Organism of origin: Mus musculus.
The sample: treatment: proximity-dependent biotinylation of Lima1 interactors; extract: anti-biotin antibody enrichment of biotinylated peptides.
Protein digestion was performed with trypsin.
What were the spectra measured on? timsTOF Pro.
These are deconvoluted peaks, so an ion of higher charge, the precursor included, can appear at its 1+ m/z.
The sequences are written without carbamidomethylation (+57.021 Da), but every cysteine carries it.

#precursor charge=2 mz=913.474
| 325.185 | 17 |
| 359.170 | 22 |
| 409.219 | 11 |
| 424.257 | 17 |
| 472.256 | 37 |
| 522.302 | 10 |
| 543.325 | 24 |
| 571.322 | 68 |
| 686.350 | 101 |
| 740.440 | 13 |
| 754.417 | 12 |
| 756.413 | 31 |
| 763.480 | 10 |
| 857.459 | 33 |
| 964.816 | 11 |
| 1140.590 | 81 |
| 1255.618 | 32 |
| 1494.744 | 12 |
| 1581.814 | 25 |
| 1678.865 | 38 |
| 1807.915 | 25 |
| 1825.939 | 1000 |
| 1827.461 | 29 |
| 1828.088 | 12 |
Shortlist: {"FPNLVDPWTPHLYAR": "99%"}
PTMs: none
Elemental formula: C88H124N22O21
Theoretical neutral mass: 1824.9311 Da
Matched intensity: 93%
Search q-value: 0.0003
Stretches of unproven order: P7-W8, P10-H11, Y13-R15
Ions assigned: 325.185 internal PNL, 359.170 b3, 409.219 y3, 424.257 internal PNLV, 472.256 b4, 522.302 y4, 543.325 a5, 571.322 b5, 686.350 b6, 756.413 y6, 857.459 y7, 1140.590 y9, 1255.618 y10, 1581.814 y13, 1678.865 y14, 1825.939 parent